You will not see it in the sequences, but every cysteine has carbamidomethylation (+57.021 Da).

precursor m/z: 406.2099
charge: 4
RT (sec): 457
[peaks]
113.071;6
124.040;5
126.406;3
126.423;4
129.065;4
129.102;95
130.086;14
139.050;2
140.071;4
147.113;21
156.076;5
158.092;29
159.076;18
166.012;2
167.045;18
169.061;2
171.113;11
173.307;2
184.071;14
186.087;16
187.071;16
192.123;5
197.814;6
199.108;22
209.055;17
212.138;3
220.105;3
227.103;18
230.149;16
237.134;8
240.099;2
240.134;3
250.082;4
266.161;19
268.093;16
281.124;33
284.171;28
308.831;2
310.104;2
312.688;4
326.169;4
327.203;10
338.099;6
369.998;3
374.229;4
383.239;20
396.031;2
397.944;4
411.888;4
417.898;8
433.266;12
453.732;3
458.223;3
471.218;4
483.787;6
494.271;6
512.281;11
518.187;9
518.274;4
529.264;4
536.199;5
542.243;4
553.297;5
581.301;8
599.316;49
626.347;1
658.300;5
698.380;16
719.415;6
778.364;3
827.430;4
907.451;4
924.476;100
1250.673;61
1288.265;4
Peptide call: NAGEPTKPEVSEVHK
Match probability: 99%
Next best: nothing close
PTMs: none
Calculated mass: 1620.8107 Da
Precursor error: -0.2 ppm
Matched intensity: 73%
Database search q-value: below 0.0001
Organism: Sordaria macrospora
Identified fragments: y1+ +K = 147.113, y2+ +H = 284.171, y3+ +V = 383.239, y3++ = 192.123, y4+ +E = 512.281, y5+ +S = 599.316, y6+ +V = 698.380, y7+ +E = 827.430, y8+ +P = 924.476, y8+++ = 308.831, y11+ +PTK = 1250.673, b2+ +NA = 186.087, y1-H2O+ = 129.102, y1-NH3+ = 130.086, y2-H2O+ = 266.161, y4-H2O+ = 494.271, y5-H2O+ = 581.301, y8-NH3+ = 907.451, y8-H2O++ = 453.732, y9-NH3++ = 518.274, b2-NH3+ = 169.061, b8-NH3+ = 778.364, a2+ = 158.092, int. AG = 129.065, int. GE-CO = 159.076, int. PT-CO = 171.113, int. GE = 187.071, int. PT = 199.108, int. TK-H2O = 212.138, int. EP = 227.103, int. TK = 230.149, int. VH = 237.134, int. PEV = 326.169, int. PTK = 327.203, int. PEVSE = 542.243, int. PTKPE = 553.297

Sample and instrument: This one is from Sordaria macrospora. Recorded for this sample: strain: R19027 (wild type); genotype: wild type; genome: PRJNA391581; material: mycelium; time: 7 days; medium: BMM liquid medium; method: trypsin digestion, pH 8. Proteins were digested with trypsin.